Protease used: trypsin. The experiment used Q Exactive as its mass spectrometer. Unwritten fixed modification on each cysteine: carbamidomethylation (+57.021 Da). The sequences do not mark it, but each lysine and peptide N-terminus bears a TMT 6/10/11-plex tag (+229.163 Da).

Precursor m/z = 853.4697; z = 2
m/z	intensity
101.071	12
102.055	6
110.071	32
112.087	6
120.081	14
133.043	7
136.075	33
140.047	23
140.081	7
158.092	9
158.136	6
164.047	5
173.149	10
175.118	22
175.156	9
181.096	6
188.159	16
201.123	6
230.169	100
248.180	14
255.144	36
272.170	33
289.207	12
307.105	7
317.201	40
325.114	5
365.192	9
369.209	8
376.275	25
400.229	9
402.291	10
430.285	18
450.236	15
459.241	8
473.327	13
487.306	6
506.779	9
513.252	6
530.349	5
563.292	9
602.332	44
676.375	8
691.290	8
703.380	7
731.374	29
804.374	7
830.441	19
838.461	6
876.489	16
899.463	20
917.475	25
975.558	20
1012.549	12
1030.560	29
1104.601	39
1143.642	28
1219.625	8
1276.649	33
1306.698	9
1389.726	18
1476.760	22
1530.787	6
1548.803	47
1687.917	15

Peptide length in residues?
The peptide is 13 residues long.

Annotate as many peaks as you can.
101.071 Q immonium | 102.055 E immonium | 112.087 R-NH3 immonium | 136.075 Y immonium | 158.092 y1-NH3 | 175.118 y1 | 201.123 int(SL) | 230.169 whole tag | 255.144 y2-NH3 | 272.170 y2 | 289.207 a1 | 317.201 b1 | 400.229 y3 | 402.291 a2 | 430.285 b2 | 487.306 b3 | 563.292 y4 | 602.332 b4 | 676.375 y5 | 703.380 a5 | 731.374 b5 | 830.441 b6 | 876.489 y7 | 899.463 b7-H2O | 917.475 b7 | 975.558 y8 | 1012.549 b8-H2O | 1030.560 b8 | 1104.601 y9 | 1143.642 b9 | 1219.625 y10 | 1276.649 y11 | 1306.698 b10 | 1389.726 y12

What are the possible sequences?
#1 SLGDEVSLLYQPR 99%

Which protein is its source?
Tight junction protein ZO-1 (NEMVEDRAFT_v1g242549, A7S398), residues 99 to 111.

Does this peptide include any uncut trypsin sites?
None.

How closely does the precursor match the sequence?
m/z (calc) = 853.4697; error = -0.1 ppm.

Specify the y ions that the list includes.
y1, y2, y3, y4, y5, y7, y8, y9, y10, y11 and y12.